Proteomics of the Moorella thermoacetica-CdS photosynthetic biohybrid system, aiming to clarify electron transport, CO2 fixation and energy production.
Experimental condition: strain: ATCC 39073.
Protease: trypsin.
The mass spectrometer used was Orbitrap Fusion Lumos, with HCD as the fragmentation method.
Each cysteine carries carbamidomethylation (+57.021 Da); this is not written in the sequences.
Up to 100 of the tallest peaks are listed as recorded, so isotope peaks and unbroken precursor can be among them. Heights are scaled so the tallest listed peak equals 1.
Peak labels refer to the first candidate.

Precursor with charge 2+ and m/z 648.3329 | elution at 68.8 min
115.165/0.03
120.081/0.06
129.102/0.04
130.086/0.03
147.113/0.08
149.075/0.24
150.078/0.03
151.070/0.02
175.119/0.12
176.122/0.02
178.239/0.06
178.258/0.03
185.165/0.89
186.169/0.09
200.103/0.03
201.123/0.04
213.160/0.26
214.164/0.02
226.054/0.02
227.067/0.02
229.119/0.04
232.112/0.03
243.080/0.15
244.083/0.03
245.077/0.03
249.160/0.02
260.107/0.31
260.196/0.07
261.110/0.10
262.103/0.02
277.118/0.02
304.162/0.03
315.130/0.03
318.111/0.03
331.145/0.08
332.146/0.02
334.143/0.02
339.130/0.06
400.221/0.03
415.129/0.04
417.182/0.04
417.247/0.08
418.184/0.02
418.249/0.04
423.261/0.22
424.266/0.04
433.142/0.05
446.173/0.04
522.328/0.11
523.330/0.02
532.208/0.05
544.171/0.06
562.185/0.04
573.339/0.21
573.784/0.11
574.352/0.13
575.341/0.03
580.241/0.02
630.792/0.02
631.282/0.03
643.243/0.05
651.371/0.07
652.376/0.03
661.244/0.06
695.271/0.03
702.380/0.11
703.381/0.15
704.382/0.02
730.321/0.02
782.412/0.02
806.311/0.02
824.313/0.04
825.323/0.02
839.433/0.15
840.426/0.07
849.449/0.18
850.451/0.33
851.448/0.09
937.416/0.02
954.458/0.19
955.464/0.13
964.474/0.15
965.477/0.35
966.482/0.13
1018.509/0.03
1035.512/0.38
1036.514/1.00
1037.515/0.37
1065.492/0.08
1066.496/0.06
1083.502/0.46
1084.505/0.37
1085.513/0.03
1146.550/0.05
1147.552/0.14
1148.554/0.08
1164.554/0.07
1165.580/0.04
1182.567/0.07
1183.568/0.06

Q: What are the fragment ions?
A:
mz,ion
129.102,y1-H2O
130.086,y1-NH3
147.113,y1
185.165,a2
186.169,a2 isotope
213.160,b2
214.164,b2 isotope
260.196,y2
318.111,int(GME)
417.182,int(GMEV)
418.184,int(GMEV) isotope
423.261,y3
424.266,y3 isotope
433.142,int(EDGM)
522.328,y4
523.330,y4 isotope
651.371,y5
652.376,y5 isotope
782.412,y6
839.433,y7
954.458,y8
955.464,y8 isotope
1065.492,y9-H2O
1066.496,y9-H2O isotope
1083.502,y9
1084.505,y9 isotope
1085.513,y9 2nd isotope
1164.554,y10-H2O
1182.567,y10
1183.568,y10 isotope

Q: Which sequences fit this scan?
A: LVEDGMEVYLK
Est. probability: 0.99
Further peaks fit a co-eluting peptide: MQADFEGVLER/2 at m/z 647.81, with y1 175.119, b2 260.107, y2 304.162, b3 331.145, y3 417.247, b4 446.173, y5 573.339, y6 702.380, y7 849.449, y8 964.474, y9 1035.512